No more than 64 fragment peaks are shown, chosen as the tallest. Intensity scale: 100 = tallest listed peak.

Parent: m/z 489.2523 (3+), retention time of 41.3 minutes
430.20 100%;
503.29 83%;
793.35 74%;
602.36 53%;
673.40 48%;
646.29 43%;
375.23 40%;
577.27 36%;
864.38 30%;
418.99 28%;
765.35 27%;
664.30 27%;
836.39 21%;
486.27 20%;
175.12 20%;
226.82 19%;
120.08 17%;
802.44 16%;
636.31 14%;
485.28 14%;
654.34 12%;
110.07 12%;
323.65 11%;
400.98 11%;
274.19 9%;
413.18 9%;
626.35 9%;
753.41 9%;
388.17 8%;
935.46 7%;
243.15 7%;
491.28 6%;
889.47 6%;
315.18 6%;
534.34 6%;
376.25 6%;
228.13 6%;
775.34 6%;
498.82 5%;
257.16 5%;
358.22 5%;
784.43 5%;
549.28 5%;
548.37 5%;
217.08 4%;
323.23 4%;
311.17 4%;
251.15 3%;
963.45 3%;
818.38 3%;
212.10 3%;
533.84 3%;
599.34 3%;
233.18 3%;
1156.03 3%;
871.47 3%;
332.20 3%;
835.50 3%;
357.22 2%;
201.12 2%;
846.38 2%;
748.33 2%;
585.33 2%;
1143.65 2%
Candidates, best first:
1) RSADFSEAVQTVR, probability 0.99
Molecular formula: C61H100N20O22
Explained intensity: 82%
Cleavages seen: 10 of 12
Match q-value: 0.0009
Organism: Bdellovibrio bacteriovorus
Precursor neutral mass: 1464.735 Da
Matched peaks:
430.20 100% b4;
503.29 83% y4;
793.35 74% b7;
602.36 53% y5;
673.40 48% y6;
646.29 43% b6-H2O;
375.23 40% y3;
577.27 36% b5;
864.38 30% b8;
418.99 28% unassigned;
765.35 27% a7;
664.30 27% b6;
836.39 21% a8;
486.27 20% y4-NH3;
175.12 20% y1;
226.82 19% unassigned;
120.08 17% Imm-F;
802.44 16% y7;
636.31 14% a6;
485.28 14% y4-H2O;
654.34 12% unassigned;
110.07 12% unassigned;
323.65 11% b6-H2O++;
400.98 11% unassigned;
274.19 9% y2;
413.18 9% b4-NH3;
626.35 9% unassigned;
753.41 9% unassigned;
388.17 8% b7-H2O++;
935.46 7% a9;
243.15 7% y4-H2O++;
491.28 6% unassigned;
889.47 6% y8;
315.18 6% b3;
534.34 6% unassigned;
376.25 6% unassigned;
228.13 6% internal VQ;
775.34 6% b7-H2O;
498.82 5% unassigned;
257.16 5% y2-NH3;
358.22 5% unassigned;
784.43 5% y7-H2O;
549.28 5% a5;
548.37 5% unassigned;
217.08 4% internal SE;
323.23 4% unassigned;
311.17 4% unassigned;
251.15 3% unassigned;
963.45 3% b9;
818.38 3% unassigned;
212.10 3% unassigned;
533.84 3% unassigned;
599.34 3% unassigned;
233.18 3% unassigned;
1156.03 3% unassigned;
871.47 3% y8-H2O;
332.20 3% unassigned;
835.50 3% unassigned;
357.22 2% y3-H2O;
201.12 2% internal TV;
846.38 2% b8-H2O;
748.33 2% unassigned;
585.33 2% y5-NH3;
1143.65 2% unassigned

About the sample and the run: Protease used: trypsin. MS/MS acquired on Orbitrap Fusion Lumos.